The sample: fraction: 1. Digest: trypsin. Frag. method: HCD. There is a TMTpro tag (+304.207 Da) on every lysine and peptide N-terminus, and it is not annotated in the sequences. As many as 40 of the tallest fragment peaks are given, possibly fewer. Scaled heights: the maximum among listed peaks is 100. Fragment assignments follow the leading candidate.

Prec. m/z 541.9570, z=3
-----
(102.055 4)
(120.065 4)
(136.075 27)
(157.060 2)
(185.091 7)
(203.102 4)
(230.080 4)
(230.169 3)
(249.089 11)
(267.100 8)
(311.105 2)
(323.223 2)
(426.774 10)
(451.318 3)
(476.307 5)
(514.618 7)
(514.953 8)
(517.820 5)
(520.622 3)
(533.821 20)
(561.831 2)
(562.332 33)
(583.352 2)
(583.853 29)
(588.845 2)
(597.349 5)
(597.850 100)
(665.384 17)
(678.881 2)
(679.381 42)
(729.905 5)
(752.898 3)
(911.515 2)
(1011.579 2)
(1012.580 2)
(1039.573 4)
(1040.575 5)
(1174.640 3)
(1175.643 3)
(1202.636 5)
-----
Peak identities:
y1+ +T 120.065
y2+ +M(ox) 267.100
b2++ +KD 426.774
b3++ +V 476.307
b4++ +D 533.821
b5++ +G 562.332
b6++ +A 597.850
b7++ +Y 679.381
b8++ +M(ox) 752.898
y1-H2O+ 102.055
y2-CH4SO+ 203.102
y2-H2O+ 249.089
b6-H2O++ 588.845
precursor-CH4SO+++ 520.622
internal YM(ox) 311.105
imm. Y 136.075
Sequences that fit:
#1 KDVDGAYM(ox)T	0.99
Calculated monoisotopic mass: 1622.8471 Da; Precursor mass error: +1.3 ppm; Matched intensity: 68%; Cleavages seen: 7 of 8; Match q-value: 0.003; Measured neutral mass: 1622.849 Da